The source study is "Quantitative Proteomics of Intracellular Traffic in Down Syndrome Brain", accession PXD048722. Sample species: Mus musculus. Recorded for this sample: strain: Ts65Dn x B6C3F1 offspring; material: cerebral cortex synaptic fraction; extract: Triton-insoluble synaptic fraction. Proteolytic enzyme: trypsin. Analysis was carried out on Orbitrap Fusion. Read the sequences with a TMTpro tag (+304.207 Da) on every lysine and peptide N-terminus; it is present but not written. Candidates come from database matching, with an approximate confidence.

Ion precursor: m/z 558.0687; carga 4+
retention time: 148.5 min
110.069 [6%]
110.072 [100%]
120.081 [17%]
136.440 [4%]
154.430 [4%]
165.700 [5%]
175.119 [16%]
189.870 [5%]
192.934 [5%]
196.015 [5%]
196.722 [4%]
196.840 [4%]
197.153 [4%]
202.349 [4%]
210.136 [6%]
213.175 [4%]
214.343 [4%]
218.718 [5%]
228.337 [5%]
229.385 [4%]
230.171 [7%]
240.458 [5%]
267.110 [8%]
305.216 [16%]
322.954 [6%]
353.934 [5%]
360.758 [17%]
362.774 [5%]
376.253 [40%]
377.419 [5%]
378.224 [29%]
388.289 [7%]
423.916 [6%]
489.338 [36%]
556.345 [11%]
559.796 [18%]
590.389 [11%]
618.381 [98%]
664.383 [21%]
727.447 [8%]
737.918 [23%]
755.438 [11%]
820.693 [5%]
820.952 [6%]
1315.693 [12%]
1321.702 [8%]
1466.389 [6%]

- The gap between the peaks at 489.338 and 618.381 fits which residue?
  Peak-to-peak difference 129.043; matches glutamate (E), residue mass 129.043.

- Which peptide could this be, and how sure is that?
  ALEHFTDLYDIKR
Estimated confidence: confident

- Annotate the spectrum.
    175.119 y1
  360.758 y3^2+
  556.345 y6^2+
  664.383 y8^2+
  737.918 y9^2+
  376.253 b1
  489.338 b2
  618.381 b3
  755.438 b4
  378.224 b4^2+
  559.796 b7^2+
  590.389 a3
  727.447 a4
  267.110 int. EH
  110.072 immonium H
  120.081 immonium F
  305.216 whole tag

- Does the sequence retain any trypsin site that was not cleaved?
  The chain stayed uncut after K12, which makes 1.

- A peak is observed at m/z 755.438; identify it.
  At m/z 755.438: b4, corresponding to the first 4 residues (ALEH), charge 1+.